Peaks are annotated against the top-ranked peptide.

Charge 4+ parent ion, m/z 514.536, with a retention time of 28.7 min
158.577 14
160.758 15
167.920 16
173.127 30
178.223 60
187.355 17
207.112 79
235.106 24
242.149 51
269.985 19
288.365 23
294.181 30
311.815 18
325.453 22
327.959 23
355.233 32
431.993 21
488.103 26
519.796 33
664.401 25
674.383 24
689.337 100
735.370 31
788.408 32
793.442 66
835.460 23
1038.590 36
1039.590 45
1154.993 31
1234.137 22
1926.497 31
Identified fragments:
ion	m/z
y5	674.383
y9	1038.590
y9++	519.796
y15++	835.460
a2	173.127
y9 M+1	1039.590
Assignment: LSNAAFVDKAPPAVIEKER
Estimated probability: 60%

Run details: Enzyme used for proteolysis: trypsin. Precursors were fragmented using HCD; instrument: Orbitrap Fusion Lumos.